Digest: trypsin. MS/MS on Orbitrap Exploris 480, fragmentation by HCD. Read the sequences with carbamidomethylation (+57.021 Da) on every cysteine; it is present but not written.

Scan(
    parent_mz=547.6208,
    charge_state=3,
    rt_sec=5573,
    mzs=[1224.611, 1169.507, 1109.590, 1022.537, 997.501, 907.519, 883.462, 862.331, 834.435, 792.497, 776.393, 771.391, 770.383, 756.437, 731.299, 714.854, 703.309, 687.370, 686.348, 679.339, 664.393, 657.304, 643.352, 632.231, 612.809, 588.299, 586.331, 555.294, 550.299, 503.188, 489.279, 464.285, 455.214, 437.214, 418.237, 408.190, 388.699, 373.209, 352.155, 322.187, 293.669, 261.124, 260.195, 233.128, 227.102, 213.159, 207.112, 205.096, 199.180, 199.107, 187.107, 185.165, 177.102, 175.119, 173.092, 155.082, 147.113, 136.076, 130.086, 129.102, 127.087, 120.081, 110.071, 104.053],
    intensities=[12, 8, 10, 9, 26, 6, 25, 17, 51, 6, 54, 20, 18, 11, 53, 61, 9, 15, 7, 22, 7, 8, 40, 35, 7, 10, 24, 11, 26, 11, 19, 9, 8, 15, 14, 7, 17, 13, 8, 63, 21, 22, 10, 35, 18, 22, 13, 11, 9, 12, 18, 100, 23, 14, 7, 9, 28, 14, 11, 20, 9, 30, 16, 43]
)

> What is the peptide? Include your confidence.
VIGFDSDDKTVGFLK
Match confidence: 99%

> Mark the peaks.
120.08 immonium F; 129.10 y1-H2O; 130.09 y1-NH3; 147.11 y1; 185.17 a2; 213.16 b2; 260.20 y2; 464.29 y4; 555.29 y10(2+); 612.81 y11(2+); 664.39 y6; 686.35 y12(2+); 714.85 y13(2+); 771.39 y14(2+); 792.50 y7; 907.52 y8; 1022.54 y9; 1109.59 y10; 1224.61 y11
Probably co-isolated: DSYHEVMPEIDFR/3 at m/z 546.58, with 175.12 y1; 322.19 y2; 437.21 y3; 503.19 b4; 550.30 y4; 632.23 b5; 679.34 y5; 731.30 b6; 776.39 y6